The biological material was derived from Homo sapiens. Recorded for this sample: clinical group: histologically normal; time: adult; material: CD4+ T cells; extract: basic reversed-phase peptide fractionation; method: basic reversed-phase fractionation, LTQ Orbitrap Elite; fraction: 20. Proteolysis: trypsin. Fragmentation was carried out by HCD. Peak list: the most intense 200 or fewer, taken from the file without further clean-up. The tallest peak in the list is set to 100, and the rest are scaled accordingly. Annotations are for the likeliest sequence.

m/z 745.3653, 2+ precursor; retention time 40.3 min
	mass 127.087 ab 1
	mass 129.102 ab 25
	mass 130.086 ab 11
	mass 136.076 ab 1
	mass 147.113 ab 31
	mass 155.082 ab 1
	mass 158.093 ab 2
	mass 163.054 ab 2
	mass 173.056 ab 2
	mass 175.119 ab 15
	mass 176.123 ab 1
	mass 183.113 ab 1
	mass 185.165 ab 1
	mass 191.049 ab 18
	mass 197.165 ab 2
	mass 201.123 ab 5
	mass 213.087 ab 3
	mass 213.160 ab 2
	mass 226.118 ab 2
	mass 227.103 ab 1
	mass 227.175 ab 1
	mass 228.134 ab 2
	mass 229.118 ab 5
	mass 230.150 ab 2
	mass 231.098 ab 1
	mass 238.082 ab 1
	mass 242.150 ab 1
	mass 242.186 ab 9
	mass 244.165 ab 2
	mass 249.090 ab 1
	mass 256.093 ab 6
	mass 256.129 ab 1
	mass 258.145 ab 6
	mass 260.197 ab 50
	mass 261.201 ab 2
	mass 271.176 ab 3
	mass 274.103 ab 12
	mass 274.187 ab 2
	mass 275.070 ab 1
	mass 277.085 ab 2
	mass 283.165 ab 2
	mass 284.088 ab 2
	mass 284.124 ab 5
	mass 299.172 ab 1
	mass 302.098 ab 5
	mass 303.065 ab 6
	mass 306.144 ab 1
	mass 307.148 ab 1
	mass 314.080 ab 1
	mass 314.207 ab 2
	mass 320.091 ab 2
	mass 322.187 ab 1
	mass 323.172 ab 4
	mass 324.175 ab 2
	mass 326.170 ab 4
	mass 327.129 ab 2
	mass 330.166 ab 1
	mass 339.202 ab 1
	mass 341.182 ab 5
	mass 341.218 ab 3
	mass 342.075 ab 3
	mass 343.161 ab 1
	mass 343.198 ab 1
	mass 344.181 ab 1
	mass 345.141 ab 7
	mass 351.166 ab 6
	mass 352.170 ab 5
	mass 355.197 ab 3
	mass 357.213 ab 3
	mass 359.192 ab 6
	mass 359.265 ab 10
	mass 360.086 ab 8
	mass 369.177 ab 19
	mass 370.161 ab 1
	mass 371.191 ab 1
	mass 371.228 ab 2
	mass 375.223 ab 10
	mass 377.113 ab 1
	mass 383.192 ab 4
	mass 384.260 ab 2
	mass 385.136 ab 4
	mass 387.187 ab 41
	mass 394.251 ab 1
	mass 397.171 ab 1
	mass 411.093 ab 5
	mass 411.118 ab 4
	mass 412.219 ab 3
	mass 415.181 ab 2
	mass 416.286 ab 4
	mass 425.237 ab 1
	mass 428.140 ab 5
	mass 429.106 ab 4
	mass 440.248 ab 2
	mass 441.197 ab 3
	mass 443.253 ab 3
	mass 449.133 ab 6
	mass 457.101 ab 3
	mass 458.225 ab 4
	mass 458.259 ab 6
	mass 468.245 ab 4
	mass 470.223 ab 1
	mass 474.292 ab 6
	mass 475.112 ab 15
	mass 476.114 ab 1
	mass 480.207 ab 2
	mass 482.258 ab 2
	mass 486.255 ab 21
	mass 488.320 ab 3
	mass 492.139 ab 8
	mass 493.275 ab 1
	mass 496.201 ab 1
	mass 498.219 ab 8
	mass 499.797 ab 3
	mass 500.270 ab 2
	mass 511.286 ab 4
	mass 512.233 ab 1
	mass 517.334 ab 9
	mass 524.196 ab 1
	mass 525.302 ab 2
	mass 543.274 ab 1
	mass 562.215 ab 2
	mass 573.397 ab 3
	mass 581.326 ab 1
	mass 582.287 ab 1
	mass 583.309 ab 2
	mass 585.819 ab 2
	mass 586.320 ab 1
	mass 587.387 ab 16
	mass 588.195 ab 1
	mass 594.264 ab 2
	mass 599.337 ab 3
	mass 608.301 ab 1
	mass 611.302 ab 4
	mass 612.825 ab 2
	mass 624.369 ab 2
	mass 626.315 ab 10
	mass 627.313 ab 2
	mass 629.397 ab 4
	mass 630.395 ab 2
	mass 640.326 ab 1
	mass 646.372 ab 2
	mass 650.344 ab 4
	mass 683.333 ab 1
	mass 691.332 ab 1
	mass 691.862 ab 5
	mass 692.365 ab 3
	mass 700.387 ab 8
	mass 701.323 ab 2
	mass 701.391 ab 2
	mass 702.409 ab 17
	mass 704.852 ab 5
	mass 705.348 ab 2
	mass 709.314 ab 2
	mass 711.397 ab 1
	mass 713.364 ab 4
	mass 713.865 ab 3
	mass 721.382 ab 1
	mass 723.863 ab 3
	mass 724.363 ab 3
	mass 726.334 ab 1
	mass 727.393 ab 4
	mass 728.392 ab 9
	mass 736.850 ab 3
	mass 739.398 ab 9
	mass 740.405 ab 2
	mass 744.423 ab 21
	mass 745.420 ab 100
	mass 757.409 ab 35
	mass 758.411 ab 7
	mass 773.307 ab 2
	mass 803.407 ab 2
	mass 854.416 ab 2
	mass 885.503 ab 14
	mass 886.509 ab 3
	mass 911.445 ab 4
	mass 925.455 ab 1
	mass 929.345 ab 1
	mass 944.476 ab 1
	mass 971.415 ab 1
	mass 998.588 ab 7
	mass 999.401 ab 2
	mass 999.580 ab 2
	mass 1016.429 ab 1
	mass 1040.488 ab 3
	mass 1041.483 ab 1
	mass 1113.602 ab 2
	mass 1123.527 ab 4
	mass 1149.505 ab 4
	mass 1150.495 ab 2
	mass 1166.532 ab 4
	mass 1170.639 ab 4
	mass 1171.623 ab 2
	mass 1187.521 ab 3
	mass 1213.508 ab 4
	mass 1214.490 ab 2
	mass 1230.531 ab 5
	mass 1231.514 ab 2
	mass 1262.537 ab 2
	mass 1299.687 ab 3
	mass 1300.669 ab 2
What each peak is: y1-H2O = 129.102, y1-NH3 = 130.086, y1 = 147.113, a1 = 163.054, b1 = 191.049, y2-H2O = 242.186, b2-CH4SO = 256.093, y2 = 260.197, y2 13C = 261.201, int EGD-H2O = 284.088, int GPE = 284.124, int EGD = 302.098, b2 = 320.091, int PEV = 326.170, y3-H2O = 357.213, y3 = 375.223, b3 = 377.113, int GPEV = 383.192, int KGPE = 412.219, int EGDL = 415.181, b4-CH4SO = 428.140, int PEVD = 441.197, y8++ = 443.253, y4 = 474.292, b4 = 492.139, y9++ = 499.797, y11++ = 585.819, y11++ 13C = 586.320, y12++ = 650.344, y6 = 700.387, y6 13C = 701.391, parent-CH4SO++ = 713.364, parent-CH4SO++ 13C = 713.865, parent-NH3++ = 736.850, y7-H2O = 739.398, y7-H2O 13C = 740.405, y7 = 757.409, y7 13C = 758.411, b7-NH3 = 773.307, y8 = 885.503, y8 13C = 886.509, y9 = 998.588, b9-NH3 = 999.401, b9 = 1016.429, b11-CH4SO = 1166.532, y11 = 1170.639, b11-NH3 = 1213.508, b11 = 1230.531, y12 = 1299.687
Candidates: {"(+43.01)-M(+15.99)EGDLKGPEVDIK": 0.99}
Elemental formula: C62H104N16O24S
Monoisotopic mass: 1488.7130 Da
Explained intensity: 35%
Source protein: Neuroblast differentiation-associated protein AHNAK (AHNAK, Q09666)
Residues: 3770-3782
Organism: Homo sapiens